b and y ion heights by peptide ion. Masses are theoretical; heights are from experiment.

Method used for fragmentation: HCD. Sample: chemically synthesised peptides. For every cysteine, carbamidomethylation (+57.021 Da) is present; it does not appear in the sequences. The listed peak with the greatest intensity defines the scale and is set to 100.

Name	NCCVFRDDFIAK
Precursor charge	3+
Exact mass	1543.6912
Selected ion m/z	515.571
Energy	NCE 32
147.113,44(y1) 218.150,54(y2) 275.081,20(b2) 331.234,10(y3)
432.732,24(y7 2+) 435.112,3(b3) 478.302,16(y4) 506.267,81(y8 2+)
555.801,100(y9 2+) 593.329,5(y5) 607.740,1(b9 2+) 635.816,77(y10 2+)
708.356,5(y6) 715.831,34(y11 2+) 1011.526,2(y8) 1067.403,4(b8)
1214.472,6(b9)

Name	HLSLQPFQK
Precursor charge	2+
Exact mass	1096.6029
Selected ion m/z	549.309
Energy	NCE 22
147.113,12(y1) 251.150,100(b2) 275.171,7(y2) 290.166,2(b5 2+)
338.182,13(b3) 338.692,3(b6 2+) 412.227,3(b7 2+) 451.266,4(b4)
476.256,3(b8 2+) 480.779,3(y8 2+) 519.293,27(y4) 579.325,29(b5)
647.351,5(y5) 823.446,7(b7) 847.467,94(y7) 951.505,9(b8)

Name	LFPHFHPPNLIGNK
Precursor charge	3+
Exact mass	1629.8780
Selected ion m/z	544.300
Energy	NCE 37
147.113,16(y1) 261.156,21(y2) 318.177,26(y3) 378.224,10(y7 2+)
426.751,36(y8 2+) 431.261,12(y4) 495.271,7(b4) 544.345,10(y5)
637.344,12(y11 2+) 642.340,4(b5) 658.388,8(y6) 685.870,11(y12 2+)
755.441,27(y7) 779.399,2(b6) 852.494,100(y8) 876.452,1(b7)
989.553,17(y9) 1136.621,8(y10)

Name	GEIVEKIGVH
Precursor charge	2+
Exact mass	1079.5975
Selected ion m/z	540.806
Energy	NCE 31
156.077,67(y1) 187.071,53(b2) 255.145,7(y2) 300.155,52(b3)
312.167,26(y3) 391.232,30(y7 2+) 399.224,9(b4) 425.251,30(y4)
447.774,32(y8 2+) 528.266,6(b5) 553.346,30(y5) 682.388,77(y6)
781.457,100(y7) 826.467,9(b8) 894.541,19(y8) 925.535,9(b9)

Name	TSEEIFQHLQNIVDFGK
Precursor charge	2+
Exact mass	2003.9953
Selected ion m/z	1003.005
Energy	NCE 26
147.113,12(y1) 189.087,4(b2) 204.134,47(y2) 318.130,8(b3)
351.203,100(y3) 447.172,53(b4) 466.230,80(y4) 560.256,29(b5)
565.298,46(y5) 585.817,5(y10 2+) 607.296,3(b10 2+) 649.846,3(y11 2+)
664.318,13(b11 2+) 678.382,12(y6) 707.325,14(b6) 720.859,10(b12 2+)
723.380,20(y12 2+) 770.394,2(b13 2+) 779.922,20(y13 2+) 792.425,25(y7)
827.907,11(b14 2+) 835.383,10(b7) 844.444,14(y14 2+) 901.441,2(b15 2+)
908.965,14(y15 2+) 920.484,26(y8) 929.952,2(b16 2+) 952.481,5(y16 2+)
972.442,29(b8) 1033.568,36(y9) 1085.526,23(b9) 1170.627,51(y10)
1213.585,18(b10) 1298.685,19(y11) 1327.628,14(b11) 1440.712,22(b12)
1445.754,30(y12) 1539.780,22(b13) 1558.838,4(y13) 1654.807,28(b14)
1801.875,9(b15) 1858.897,3(b16)

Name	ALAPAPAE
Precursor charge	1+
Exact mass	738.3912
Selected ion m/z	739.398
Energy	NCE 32
185.128,7(b2) 219.098,5(y2) 256.166,6(b3) 316.150,100(y3)
353.218,7(b4) 387.187,7(y4) 424.255,5(b5) 484.240,27(y5)
555.277,7(y6)

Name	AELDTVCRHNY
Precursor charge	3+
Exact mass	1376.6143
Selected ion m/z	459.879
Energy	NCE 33
182.081,31(y1) 201.087,78(b2) 296.124,20(y2) 375.161,8(y5 2+)
424.695,16(y6 2+) 433.183,15(y3) 475.219,60(y7 2+) 532.733,76(y8 2+)
589.284,91(y4) 653.796,12(y10 2+) 749.315,100(y5) 848.383,44(y6)
949.431,46(y7) 1064.458,43(y8)

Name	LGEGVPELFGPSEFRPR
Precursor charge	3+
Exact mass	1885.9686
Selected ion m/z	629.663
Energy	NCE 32
171.113,5(b2) 272.172,2(y2) 300.155,3(b3) 357.177,5(b4)
456.245,2(b5) 473.249,3(y8 2+) 546.783,3(y9 2+) 575.341,2(y4)
603.325,9(y10 2+) 667.846,4(y11 2+) 716.373,100(y12 2+) 765.907,2(y13 2+)
794.418,13(y14 2+) 795.425,4(b8) 858.939,5(y15 2+) 887.450,15(y16 2+)
888.469,8(y7) 945.490,2(y8) 1092.558,1(y9)

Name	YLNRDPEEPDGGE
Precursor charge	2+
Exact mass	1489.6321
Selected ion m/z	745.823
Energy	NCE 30
148.060,12(y1) 205.082,9(y2) 262.103,5(y3) 277.155,7(b2)
377.130,5(y4) 474.183,100(y5) 547.299,7(b4) 643.786,5(b11 2+)
662.326,18(b5) 888.421,24(b7) 1017.464,93(b8) 1214.492,9(y11)
1229.543,8(b10)

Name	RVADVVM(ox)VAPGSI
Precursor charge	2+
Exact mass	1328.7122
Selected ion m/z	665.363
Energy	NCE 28
132.102,1(y1) 219.134,7(y2) 276.155,2(y3) 373.208,100(y4)
394.210,20(b7 2+) 442.241,2(b4) 443.744,11(b8 2+) 444.245,15(y5)
479.263,7(b9 2+) 541.309,2(b5) 640.378,6(b6) 787.413,12(b7)
886.482,13(b8) 957.519,100(b9) 1111.593,2(b11)

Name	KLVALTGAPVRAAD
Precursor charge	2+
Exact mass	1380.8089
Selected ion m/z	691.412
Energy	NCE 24
134.045,2(y1) 205.082,2(y2) 242.186,21(b2) 341.255,35(b3)
412.292,33(b4) 429.227,1(y9 2+) 432.220,5(y4) 485.769,1(y10 2+)
525.376,66(b5) 553.856,11(b11 2+) 570.822,4(y12 2+) 589.374,11(b12 2+)
624.893,52(b13 2+) 626.424,42(b6) 628.341,62(y6) 683.445,14(b7)
699.378,19(y7) 754.482,35(b8) 756.400,85(y8) 857.448,100(y9)
950.603,4(b10) 970.532,45(y10) 1041.569,50(y11) 1140.637,46(y12)
1253.721,17(y13)

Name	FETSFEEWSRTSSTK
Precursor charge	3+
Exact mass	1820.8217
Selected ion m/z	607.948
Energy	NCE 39
147.113,64(y1) 248.160,29(y2) 277.118,100(b2) 335.193,16(y3)
378.166,4(b3) 422.225,9(y4) 465.198,6(b4) 476.746,11(y8 2+)
523.272,12(y5) 541.267,14(y9 2+) 605.789,19(y10 2+) 679.323,19(y11 2+)
722.839,18(y12 2+) 766.405,40(y7) 773.363,18(y13 2+) 952.485,57(y8)
1081.527,45(y9) 1210.570,39(y10) 1299.564,5(b10) 1357.638,14(y11)
1444.670,7(y12)